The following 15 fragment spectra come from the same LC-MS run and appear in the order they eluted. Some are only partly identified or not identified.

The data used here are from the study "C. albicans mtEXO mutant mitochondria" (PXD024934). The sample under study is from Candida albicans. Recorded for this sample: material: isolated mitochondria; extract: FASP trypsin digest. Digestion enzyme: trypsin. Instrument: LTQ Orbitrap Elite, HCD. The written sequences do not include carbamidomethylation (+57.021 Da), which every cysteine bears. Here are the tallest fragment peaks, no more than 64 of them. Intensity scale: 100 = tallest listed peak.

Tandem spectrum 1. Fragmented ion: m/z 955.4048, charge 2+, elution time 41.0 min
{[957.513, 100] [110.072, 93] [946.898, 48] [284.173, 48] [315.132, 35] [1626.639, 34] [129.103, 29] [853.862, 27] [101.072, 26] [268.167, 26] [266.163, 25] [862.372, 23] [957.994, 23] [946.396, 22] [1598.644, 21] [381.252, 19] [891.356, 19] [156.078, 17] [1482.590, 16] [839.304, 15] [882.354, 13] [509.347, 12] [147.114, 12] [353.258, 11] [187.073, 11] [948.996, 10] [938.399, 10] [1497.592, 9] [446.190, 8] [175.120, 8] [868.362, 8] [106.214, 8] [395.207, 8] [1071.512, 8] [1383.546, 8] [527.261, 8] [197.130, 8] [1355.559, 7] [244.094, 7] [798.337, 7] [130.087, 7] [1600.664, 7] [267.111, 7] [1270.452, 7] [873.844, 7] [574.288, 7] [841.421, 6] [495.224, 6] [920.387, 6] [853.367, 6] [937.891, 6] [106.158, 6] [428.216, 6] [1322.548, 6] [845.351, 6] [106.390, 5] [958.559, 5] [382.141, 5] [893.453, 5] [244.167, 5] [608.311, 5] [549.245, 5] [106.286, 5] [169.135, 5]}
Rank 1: ADQLCNDTENSLNEHK + a sodium ion in place of a proton (+21.982 Da) (site open)
Est. probability: 90%
Protein match: Heat shock protein SSC1, mitochondrial (SSC1, P83784); Location: 563-578
Fragment ions: 147.11 is y1 | 284.17 is y2 | 527.26 is y4 | 841.42 is y7 | 1071.51 is y9 | 1322.55 is y11 | 1482.59 is y12 | 798.34 is y13^2 | 862.37 is y14^2 | 187.07 is b2 | 315.13 is b3 | 428.22 is b4 | 839.30 is b7 | 1270.45 is b11 | 1383.55 is b12 | 1497.59 is b13 | 1626.64 is b14 | 882.35 is b15^2 | 129.10 is y1-H2O | 130.09 is y1-NH3 | 266.16 is y2-H2O | 395.21 is y3-H2O | 853.37 is y14-H2O^2 | 853.86 is y14-NH3^2 | 873.84 is b15-NH3^2 | 1355.56 is a12 | 1598.64 is a14 | 946.40 is parent-H2O^2 | 946.90 is parent-NH3^2 | 244.09 is int DQ | 267.11 is int EH | 101.07 is Imm-Q | 110.07 is Imm-H

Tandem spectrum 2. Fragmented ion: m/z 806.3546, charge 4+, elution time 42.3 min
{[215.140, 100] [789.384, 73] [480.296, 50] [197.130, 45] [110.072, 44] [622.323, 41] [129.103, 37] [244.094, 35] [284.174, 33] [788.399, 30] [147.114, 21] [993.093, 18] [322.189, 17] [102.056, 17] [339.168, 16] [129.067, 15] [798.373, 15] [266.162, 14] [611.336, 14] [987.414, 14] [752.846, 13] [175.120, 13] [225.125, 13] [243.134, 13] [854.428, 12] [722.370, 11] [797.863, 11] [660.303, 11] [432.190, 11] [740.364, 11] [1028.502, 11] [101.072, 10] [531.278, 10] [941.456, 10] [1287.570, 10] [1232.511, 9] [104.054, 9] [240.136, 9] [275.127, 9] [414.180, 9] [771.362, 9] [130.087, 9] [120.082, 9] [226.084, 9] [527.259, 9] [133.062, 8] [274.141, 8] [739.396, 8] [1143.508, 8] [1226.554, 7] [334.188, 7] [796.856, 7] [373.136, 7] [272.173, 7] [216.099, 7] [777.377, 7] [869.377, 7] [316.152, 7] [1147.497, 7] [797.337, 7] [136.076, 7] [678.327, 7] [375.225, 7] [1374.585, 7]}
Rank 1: EINEESSHFTEGNKDQSGSDSSDQMPVHK selected as M+3
Est. probability: 80%
Could also be: EINEESSHFTEGN(deam)KDQSGSDSSDQMPVHK selected as M+2 (5%)
The 1 Da shift has two readings: isotope or deamidation.
Protein match: Uncharacterized protein (CAALFM_C301680CA, A0A1D8PJ88); Location: 142-170
Fragment ions for the first candidate: 147.11 is y1 | 284.17 is y2 | 480.30 is y4 | 611.34 is y5 | 739.40 is y6 | 854.43 is y7 | 941.46 is y8 | 1143.51 is y10 | 1287.57 is y12 | 993.09 is y27^3 | 243.13 is b2 | 129.10 is y1-H2O | 130.09 is y1-NH3 | 266.16 is y2-H2O | 722.37 is y6-NH3 | 225.13 is b2-H2O | 339.17 is b3-H2O | 102.06 is a1 | 215.14 is a2 | 197.13 is int PV | 216.10 is int QS | 226.08 is int NE-H2O | 244.09 is int NE | 334.19 is int PVH | 373.14 is int NEE | 101.07 is Imm-Q | 104.05 is Imm-M | 110.07 is Imm-H | 120.08 is Imm-F

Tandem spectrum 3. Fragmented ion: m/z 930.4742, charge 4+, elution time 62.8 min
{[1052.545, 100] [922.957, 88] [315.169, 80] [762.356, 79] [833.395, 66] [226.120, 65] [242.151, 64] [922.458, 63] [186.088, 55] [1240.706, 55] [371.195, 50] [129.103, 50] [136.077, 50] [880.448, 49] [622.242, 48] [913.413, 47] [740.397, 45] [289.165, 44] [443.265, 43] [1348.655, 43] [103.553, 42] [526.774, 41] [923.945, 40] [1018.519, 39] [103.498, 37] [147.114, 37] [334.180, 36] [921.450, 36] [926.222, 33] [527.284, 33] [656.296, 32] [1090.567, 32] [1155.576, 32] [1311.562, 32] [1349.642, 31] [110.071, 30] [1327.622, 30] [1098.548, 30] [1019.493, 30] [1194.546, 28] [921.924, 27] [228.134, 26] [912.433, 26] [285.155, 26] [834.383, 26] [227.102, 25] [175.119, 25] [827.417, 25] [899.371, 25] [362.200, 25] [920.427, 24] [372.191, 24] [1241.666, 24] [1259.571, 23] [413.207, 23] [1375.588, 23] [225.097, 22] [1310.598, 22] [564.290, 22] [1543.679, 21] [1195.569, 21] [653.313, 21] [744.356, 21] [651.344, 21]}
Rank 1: QHEQHQQPLSDPLPHAEKPQPEIPQSPEAPQAK selected as M+2
Est. probability: 60%
Could also be: another sequence or form (40%)
Fragment ions: 147.11 is y1 | 443.27 is y4 | 740.40 is y7 | 1052.55 is y10 | 526.77 is y10^2 | 922.46 is b16^2 | 129.10 is y1-H2O | 899.37 is b7-NH3 | 1195.57 is b10-H2O | 1310.60 is b11-H2O | 1311.56 is b11-NH3 | 656.30 is b11-NH3^2 | 413.21 is int PLSD | 110.07 is Imm-H | 922.96 is b16^2 isotope

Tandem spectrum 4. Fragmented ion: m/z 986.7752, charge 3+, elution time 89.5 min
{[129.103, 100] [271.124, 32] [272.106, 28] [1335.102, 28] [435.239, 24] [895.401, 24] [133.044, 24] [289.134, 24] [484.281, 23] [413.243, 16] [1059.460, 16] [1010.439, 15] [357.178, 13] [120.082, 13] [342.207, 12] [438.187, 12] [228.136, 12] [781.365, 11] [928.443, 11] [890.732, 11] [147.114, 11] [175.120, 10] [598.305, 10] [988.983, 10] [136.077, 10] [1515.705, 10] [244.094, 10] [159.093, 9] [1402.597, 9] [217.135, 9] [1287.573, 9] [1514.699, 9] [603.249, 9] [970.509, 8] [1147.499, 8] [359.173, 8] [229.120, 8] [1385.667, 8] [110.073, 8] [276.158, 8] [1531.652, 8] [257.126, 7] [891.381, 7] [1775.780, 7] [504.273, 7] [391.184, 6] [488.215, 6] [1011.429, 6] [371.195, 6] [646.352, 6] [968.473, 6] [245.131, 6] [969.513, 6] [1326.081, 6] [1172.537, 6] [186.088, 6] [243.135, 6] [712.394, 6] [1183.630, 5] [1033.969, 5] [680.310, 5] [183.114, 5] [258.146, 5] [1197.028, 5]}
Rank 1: CKPFNEDFLLCKEEHN(deam)GGTLECMK selected as M+1
Est. probability: 90%
Formula: C125H193N33O42S4; Share of listed intensity explained: 50%; Protein match: NADH-ubiquinone oxidoreductase (CAALFM_CR02620CA, Q5A222); Location: 50-73; Residues whose order the peaks leave open: C1-K2, P3-D7, F8-E14, L20-E21, C22-M23
Fragment ions: 147.11 is y1 | 438.19 is y3 | 680.31 is y5 | 781.37 is y6 | 391.18 is y6^2 | 895.40 is y8 | 1010.44 is y9 | 1147.50 is y10 | 1033.97 is y17^2 | 1335.10 is y22^2 | 289.13 is b2 | 891.38 is b7 | 129.10 is y1-H2O | 1326.08 is y22-H2O^2 | 271.12 is b2-H2O | 272.11 is b2-NH3 | 133.04 is a1 | 359.17 is int PFN | 488.22 is int PFNE | 603.25 is int PFNED | 110.07 is Imm-H | 120.08 is Imm-F

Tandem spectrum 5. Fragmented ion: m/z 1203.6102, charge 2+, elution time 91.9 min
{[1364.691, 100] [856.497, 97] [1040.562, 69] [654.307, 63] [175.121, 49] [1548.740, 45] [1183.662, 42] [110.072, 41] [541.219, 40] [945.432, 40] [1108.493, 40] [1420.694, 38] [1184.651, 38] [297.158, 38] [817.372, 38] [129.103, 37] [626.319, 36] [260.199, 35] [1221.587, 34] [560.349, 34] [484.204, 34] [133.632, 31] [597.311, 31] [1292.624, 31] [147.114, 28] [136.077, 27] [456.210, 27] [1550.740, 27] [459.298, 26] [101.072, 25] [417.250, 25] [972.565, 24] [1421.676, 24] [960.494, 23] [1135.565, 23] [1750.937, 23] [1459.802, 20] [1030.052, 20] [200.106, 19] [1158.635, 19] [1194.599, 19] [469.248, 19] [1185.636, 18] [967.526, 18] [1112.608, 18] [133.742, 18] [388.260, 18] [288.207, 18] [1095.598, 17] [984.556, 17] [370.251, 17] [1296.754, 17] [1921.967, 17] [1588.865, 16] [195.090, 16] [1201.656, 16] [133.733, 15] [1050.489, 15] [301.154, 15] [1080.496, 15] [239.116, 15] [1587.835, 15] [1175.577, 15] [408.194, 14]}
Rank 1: GGMTHGLYQYLAQQPAQTAQIK selected as M+2
Est. probability: 99%
Formula: C106H166N30O32S; Share of listed intensity explained: 61%; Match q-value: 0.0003; Protein match: ferric-chelate reductase (NADPH) (FRE10, Q59PA1); Location: 493-514; Residues whose order the peaks leave open: G1-H5, P15-Q17
Fragment ions: 147.11 is y1 | 260.20 is y2 | 388.26 is y3 | 459.30 is y4 | 560.35 is y5 | 856.50 is y8 | 984.56 is y9 | 1112.61 is y10 | 1183.66 is y11 | 1296.75 is y12 | 1459.80 is y13 | 1587.84 is y14 | 1750.94 is y15 | 484.20 is b5 | 541.22 is b6 | 654.31 is b7 | 817.37 is b8 | 945.43 is b9 | 1108.49 is b10 | 1221.59 is b11 | 1292.62 is b12 | 1420.69 is b13 | 1548.74 is b14 | 129.10 is y1-H2O | 370.25 is y3-H2O | 967.53 is y9-NH3 | 1095.60 is y10-NH3 | 456.21 is a5 | 1080.50 is a10 | 195.09 is int HG | 200.11 is int AQ | 239.12 is int TH | 297.16 is int QPA | 301.15 is int AQT | 469.25 is int PAQTA | 101.07 is Imm-Q | 110.07 is Imm-H | 136.08 is Imm-Y

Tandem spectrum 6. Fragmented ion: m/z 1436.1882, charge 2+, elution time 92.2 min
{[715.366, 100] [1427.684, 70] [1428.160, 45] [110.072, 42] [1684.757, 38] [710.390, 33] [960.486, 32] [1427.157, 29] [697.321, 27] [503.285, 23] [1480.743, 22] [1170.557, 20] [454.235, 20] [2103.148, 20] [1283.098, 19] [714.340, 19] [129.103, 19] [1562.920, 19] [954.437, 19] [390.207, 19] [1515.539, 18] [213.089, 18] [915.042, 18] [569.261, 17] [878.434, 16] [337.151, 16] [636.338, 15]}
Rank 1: QMLHGFWASKPTYTESQYPDLQDK selected as M+1
Est. probability: 60%
Could also be: another sequence or form (40%)
Fragment ions: 503.29 is y4 | 715.37 is y6 | 878.43 is y7 | 1684.76 is y14 | 714.34 is b6 | 129.10 is y1-H2O | 697.32 is b6-NH3 | 954.44 is b8-NH3 | 1427.16 is parent-NH3^2 | 213.09 is int PD | 454.24 is int PDLQ | 569.26 is int PDLQD | 110.07 is Imm-H

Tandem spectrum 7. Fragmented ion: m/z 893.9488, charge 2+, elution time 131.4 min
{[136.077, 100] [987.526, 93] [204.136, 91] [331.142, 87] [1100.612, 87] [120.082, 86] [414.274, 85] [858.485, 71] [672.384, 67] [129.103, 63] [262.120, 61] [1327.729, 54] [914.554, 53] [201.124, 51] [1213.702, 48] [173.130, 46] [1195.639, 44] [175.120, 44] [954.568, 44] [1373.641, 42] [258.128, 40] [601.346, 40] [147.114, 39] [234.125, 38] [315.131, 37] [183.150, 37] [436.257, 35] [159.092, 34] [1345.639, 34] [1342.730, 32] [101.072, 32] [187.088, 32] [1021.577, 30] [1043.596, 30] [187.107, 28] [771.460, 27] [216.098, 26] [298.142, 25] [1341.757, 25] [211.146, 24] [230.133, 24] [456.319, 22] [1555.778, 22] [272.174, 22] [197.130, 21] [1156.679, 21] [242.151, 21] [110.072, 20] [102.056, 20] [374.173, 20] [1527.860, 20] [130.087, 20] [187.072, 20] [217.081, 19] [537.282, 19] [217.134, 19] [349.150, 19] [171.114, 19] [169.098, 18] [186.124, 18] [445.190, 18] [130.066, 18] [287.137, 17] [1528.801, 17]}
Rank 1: VSEEFSSPDFILPIGK with a sodium ion in place of a proton (+21.982 Da) (unlocalised)
Est. probability: 40%
Could also be: another sequence or form (60%)
Fragment ions: 147.11 is y1 | 204.14 is y2 | 414.27 is y4 | 1021.58 is y9 | 1195.64 is y11 | 187.11 is b2 | 1373.64 is b12 | 129.10 is y1-H2O | 130.09 is y1-NH3 | 186.12 is y2-H2O | 169.10 is b2-H2O | 298.14 is b3-H2O | 1345.64 is a12 | 102.06 is Imm-E | 120.08 is Imm-F

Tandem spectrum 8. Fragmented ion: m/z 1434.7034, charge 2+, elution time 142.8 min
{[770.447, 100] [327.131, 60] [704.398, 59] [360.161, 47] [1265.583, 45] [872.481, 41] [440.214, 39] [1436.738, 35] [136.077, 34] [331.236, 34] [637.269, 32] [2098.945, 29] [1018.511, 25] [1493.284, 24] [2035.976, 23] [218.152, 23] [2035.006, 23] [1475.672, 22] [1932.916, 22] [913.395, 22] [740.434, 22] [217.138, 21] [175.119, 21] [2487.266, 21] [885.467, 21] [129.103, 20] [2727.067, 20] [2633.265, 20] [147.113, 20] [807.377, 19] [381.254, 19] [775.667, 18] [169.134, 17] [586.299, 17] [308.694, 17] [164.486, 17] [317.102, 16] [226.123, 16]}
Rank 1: MLDYNPVPFDHTYILYDPNDIIAK selected as M+1
Est. probability: 80%
Could also be: MLDYN(deam)PVPFDHTYILYDPNDIIAK (10%)
The 1 Da shift has two readings: isotope or deamidation.
Protein match: Cwh8p (CWH8, Q59VX6); Location: 2-25
Fragment ions for the first candidate: 147.11 is y1 | 218.15 is y2 | 331.24 is y3 | 770.45 is y7 | 885.47 is y8 | 2035.01 is y17 | 360.16 is b3 | 637.27 is b5 | 129.10 is y1-H2O | 2633.27 is b22-NH3 | 217.14 is a2 | 327.13 is int DPN | 440.21 is int PNDI | 136.08 is Imm-Y

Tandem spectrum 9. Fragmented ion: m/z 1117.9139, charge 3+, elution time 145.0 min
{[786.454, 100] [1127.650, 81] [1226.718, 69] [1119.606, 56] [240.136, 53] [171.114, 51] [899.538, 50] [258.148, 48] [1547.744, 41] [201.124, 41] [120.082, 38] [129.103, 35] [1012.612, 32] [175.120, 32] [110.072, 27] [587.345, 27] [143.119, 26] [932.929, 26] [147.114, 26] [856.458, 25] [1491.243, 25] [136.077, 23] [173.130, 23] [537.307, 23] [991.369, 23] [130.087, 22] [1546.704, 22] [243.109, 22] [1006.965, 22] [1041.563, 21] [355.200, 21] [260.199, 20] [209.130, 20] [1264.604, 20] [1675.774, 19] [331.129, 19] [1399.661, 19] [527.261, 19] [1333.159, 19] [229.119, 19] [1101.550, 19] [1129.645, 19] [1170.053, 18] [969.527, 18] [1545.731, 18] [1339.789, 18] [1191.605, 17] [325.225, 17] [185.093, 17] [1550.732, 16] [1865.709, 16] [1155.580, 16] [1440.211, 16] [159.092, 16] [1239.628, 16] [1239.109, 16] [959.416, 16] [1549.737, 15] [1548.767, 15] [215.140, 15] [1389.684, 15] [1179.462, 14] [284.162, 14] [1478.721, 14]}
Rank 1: VASLTTISTPHHGSECADFIVDLIGNNQILK selected as M+1
Est. probability: 99%
Formula: C146H236N40O48S; Share of listed intensity explained: 55%; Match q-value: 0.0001; Protein match: Triglyceride lipase (CAALFM_C103430WA, Q5AI09); Location: 185-215; Residues whose order the peaks leave open: V1-A2, L4-T5, T6-I7, S8-T9, P10-S14, E15-D18, G25-I29
Fragment ions: 147.11 is y1 | 260.20 is y2 | 786.45 is y7 | 899.54 is y8 | 1012.61 is y9 | 1127.65 is y10 | 1226.72 is y11 | 1339.79 is y12 | 1239.11 is y22^2 | 1333.16 is y24^2 | 1440.21 is y26^2 | 171.11 is b2 | 258.15 is b3 | 1389.68 is b14 | 932.93 is b18^2 | 1170.05 is b22^2 | 129.10 is y1-H2O | 130.09 is y1-NH3 | 240.14 is b3-H2O | 143.12 is a2 | 173.13 is int SL-CO | 201.12 is int SL | 215.14 is int LT | 229.12 is int DL | 243.11 is int NQ | 110.07 is Imm-H | 120.08 is Imm-F

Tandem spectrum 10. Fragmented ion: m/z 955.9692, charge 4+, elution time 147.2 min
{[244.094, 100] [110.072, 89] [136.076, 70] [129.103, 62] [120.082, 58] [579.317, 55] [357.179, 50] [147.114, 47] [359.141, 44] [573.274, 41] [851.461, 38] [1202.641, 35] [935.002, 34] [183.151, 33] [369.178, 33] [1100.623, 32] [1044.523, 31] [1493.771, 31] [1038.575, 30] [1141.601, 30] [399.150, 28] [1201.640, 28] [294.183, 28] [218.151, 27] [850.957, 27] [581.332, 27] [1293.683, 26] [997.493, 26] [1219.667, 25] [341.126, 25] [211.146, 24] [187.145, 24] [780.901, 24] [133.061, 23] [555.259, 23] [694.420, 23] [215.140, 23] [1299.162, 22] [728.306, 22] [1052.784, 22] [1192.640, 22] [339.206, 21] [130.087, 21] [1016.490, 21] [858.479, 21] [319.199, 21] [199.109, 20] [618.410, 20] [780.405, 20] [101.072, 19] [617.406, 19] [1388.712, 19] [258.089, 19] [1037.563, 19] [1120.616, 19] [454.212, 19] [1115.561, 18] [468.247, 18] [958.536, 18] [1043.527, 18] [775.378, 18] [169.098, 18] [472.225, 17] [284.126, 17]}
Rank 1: DQLVGAMSQITIGNSSEPENLNTFMGPVIHEQSFK selected as M+2
Est. probability: 50%
Could also be: DQLVGAMSQITIGN(deam)SSEPENLNTFMGPVIHEQSFK selected as M+1 (10%); another sequence or form (40%)
The 1 Da shift has two readings: isotope or deamidation.
Fragment ions for the first candidate: 147.11 is y1 | 294.18 is y2 | 775.38 is y6 | 1141.60 is y10 | 1044.52 is y18^2 | 244.09 is b2 | 357.18 is b3 | 1043.53 is b10 | 129.10 is y1-H2O | 130.09 is y1-NH3 | 101.07 is Imm-Q | 110.07 is Imm-H | 120.08 is Imm-F

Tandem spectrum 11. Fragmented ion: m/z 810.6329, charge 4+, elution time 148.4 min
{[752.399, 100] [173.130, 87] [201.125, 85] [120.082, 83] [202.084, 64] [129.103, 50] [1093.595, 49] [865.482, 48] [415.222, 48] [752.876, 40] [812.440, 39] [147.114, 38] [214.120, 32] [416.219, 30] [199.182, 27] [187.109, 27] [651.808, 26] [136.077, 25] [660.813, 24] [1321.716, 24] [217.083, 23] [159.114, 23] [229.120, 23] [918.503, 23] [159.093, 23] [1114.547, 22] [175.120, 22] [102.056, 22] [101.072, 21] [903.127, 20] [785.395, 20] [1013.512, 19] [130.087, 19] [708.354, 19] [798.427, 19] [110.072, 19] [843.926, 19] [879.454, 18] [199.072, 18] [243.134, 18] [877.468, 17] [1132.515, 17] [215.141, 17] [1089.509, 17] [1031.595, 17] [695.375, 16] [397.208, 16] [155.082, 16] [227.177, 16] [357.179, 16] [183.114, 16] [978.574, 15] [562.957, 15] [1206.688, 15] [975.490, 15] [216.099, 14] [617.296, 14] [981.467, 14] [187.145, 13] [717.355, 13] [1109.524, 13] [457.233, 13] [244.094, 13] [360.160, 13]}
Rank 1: unknown

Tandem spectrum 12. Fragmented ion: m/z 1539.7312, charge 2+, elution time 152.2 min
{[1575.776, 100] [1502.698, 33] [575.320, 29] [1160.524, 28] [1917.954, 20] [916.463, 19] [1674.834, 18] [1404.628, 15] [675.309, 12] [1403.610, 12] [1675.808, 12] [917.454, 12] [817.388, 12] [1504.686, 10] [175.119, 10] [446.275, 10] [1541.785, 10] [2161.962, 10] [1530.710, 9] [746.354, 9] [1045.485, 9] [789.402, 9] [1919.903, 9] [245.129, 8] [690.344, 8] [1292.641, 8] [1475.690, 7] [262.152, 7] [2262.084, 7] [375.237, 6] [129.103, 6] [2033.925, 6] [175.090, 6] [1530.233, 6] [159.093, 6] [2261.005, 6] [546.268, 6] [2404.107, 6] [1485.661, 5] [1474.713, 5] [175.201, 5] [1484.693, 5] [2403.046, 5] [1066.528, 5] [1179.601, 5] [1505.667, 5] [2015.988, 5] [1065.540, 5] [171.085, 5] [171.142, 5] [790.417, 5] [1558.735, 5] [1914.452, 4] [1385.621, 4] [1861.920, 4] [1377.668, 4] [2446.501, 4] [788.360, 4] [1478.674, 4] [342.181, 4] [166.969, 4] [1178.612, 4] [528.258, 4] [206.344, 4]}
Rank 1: KGSSWEAAVEDGWVPGENLFEVDEAISR selected as M+1
Est. probability: 90%
Formula: C136H201N35O47; Share of listed intensity explained: 69%; Protein match: Ketol-acid reductoisomerase, mitochondrial (ILV5, A0A1D8PPG7); Location: 115-142; Residues whose order the peaks leave open: K1-W5, G12-W13, P15-E17, F20-E21
Fragment ions: 175.12 is y1 | 262.15 is y2 | 375.24 is y3 | 446.28 is y4 | 575.32 is y5 | 690.34 is y6 | 789.40 is y7 | 1065.54 is y9 | 1178.61 is y10 | 1292.64 is y11 | 1575.78 is y14 | 1674.83 is y15 | 1917.95 is y17 | 2161.96 is y19 | 546.27 is b5 | 675.31 is b6 | 746.35 is b7 | 817.39 is b8 | 916.46 is b9 | 1045.49 is b10 | 1160.52 is b11 | 1403.61 is b13 | 1502.70 is b14 | 245.13 is y2-NH3 | 1558.74 is y14-NH3 | 342.18 is b4-H2O | 528.26 is b5-H2O | 1385.62 is b13-H2O | 1484.69 is b14-H2O | 1485.66 is b14-NH3 | 1530.23 is parent-H2O^2 | 1530.71 is parent-NH3^2 | 159.09 is Imm-W

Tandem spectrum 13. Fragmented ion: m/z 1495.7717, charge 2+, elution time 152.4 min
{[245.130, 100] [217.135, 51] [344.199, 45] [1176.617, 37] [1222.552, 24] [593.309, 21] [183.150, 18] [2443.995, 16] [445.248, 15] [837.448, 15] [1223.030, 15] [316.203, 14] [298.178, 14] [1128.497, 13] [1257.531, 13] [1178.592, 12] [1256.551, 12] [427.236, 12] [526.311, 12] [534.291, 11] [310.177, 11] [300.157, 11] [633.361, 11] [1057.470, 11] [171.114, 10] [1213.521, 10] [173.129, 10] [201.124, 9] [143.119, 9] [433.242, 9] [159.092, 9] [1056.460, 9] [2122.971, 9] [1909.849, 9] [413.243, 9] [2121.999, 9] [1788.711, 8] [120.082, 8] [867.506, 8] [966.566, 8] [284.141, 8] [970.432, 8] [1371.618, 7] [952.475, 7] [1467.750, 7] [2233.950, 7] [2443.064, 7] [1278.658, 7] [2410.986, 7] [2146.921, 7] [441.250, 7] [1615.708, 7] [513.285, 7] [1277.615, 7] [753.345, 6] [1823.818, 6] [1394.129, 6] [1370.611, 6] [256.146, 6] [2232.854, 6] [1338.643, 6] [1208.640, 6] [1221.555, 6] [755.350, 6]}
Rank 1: GIELLQNVVLSDDEWTPQNGFVTSAQK selected as M+2
Est. probability: 80%
Could also be: GIELLQNVVLSDDEWTPQN(deam)GFVTSAQK selected as M+1 (10%)
The 1 Da shift has two readings: isotope or deamidation.
Protein match: Long-chain fatty acid-CoA ligase (FAA4, A0A1D8PU56); Location: 650-676
Fragment ions for the first candidate: 433.24 is y4 | 534.29 is y5 | 633.36 is y6 | 837.45 is y8 | 1176.62 is y11 | 1909.85 is y17 | 2122.00 is y19 | 171.11 is b2 | 300.16 is b3 | 413.24 is b4 | 867.51 is b8 | 966.57 is b9 | 143.12 is a2 | 441.25 is int QNVV | 120.08 is Imm-F | 159.09 is Imm-W

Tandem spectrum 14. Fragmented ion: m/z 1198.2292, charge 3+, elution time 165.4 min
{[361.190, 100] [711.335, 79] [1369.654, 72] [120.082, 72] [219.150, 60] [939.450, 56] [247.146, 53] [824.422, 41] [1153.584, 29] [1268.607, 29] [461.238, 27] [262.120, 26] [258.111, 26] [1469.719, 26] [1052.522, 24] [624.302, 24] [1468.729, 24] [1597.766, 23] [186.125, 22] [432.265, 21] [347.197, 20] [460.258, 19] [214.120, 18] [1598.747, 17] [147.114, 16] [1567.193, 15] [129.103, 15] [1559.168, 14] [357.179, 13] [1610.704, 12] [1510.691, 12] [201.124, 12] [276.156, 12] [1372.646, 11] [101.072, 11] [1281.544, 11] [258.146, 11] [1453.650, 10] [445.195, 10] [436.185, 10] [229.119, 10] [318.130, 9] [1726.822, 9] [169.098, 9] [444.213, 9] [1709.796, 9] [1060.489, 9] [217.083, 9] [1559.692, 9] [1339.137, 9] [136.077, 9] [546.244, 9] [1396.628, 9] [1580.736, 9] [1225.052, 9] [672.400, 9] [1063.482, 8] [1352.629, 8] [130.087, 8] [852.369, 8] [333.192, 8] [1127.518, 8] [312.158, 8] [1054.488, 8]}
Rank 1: VFNVNNNDNIDTIDSGLQEVTDTIDISYNAEK and a sodium ion in place of a proton (+21.982 Da), position not fixed by the fragments
Est. probability: 90%
Protein match: Ecm33p (ECM33, A0A1D8PCY4); Location: 171-202
Fragment ions: 147.11 is y1 | 276.16 is y2 | 347.20 is y3 | 461.24 is y4 | 624.30 is y5 | 711.34 is y6 | 824.42 is y7 | 939.45 is y8 | 1052.52 is y9 | 1153.58 is y10 | 1268.61 is y11 | 1369.65 is y12 | 1468.73 is y13 | 1597.77 is y14 | 1060.49 is y19^2 | 1567.19 is y28^2 | 247.15 is b2 | 361.19 is b3 | 460.26 is b4 | 1610.70 is b14 | 129.10 is y1-H2O | 130.09 is y1-NH3 | 258.15 is y2-H2O | 444.21 is y4-NH3 | 1352.63 is y12-NH3 | 1580.74 is y14-NH3 | 1127.52 is b10-NH3 | 219.15 is a2 | 333.19 is a3 | 432.27 is a4 | 186.13 is int NV-CO | 201.12 is int VT | 214.12 is int NV | 217.08 is int DT | 229.12 is int ID | 258.11 is int QE | 262.12 is int FN | 318.13 is int TDT | 357.18 is int QEV | 436.19 is int SYNA | 445.20 is int EVTD | 101.07 is Imm-Q | 120.08 is Imm-F | 136.08 is Imm-Y | 1469.72 is y13 isotope

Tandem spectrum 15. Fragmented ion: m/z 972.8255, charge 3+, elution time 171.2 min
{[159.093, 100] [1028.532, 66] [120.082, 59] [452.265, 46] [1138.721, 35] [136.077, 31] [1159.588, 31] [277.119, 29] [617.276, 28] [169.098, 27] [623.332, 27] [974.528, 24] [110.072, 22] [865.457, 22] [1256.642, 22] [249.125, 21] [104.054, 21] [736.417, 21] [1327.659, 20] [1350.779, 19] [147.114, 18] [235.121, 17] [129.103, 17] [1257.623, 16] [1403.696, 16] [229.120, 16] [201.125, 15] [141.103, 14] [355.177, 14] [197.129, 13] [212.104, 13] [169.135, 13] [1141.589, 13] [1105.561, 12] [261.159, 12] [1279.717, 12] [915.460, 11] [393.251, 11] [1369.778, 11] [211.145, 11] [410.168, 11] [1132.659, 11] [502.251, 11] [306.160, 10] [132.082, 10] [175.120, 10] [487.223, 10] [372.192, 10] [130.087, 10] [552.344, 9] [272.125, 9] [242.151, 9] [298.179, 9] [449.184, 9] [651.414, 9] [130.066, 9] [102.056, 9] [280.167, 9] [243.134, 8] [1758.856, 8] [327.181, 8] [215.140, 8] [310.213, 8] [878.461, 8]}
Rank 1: IPVTINN(deam)GFAMPAWFDIYELGNPHAK
Est. probability: 65%
Could also be: IPVTIN(deam)NGFAMPAWFDIYELGNPHAK (15%); another sequence or form (20%)
The peaks do not settle the modification site.
Fragment ions for the first candidate: 147.11 is y1 | 452.27 is y4 | 623.33 is y6 | 736.42 is y7 | 865.46 is y8 | 1141.59 is y10 | 1403.70 is y12 | 211.15 is b2 | 310.21 is b3 | 1028.53 is b10 | 1159.59 is b11 | 1256.64 is b12 | 1327.66 is b13 | 129.10 is y1-H2O | 130.09 is y1-NH3 | 201.13 is y2-NH3 | 393.25 is b4-H2O | 1758.86 is b16-NH3 | 141.10 is int PA-CO | 169.10 is int PA | 169.14 is int PV-CO | 197.13 is int PV | 212.10 is int NP | 215.14 is int TI | 229.12 is int DI | 235.12 is int PH | 243.13 is int EL | 280.17 is int PVT-H2O | 298.18 is int PVT | 306.16 is int PHA | 355.18 is int PAW | 449.18 is int WFD | 502.25 is int PAWF | 617.28 is int PAWFD | 102.06 is Imm-E | 104.05 is Imm-M | 110.07 is Imm-H | 120.08 is Imm-F | 136.08 is Imm-Y | 159.09 is Imm-W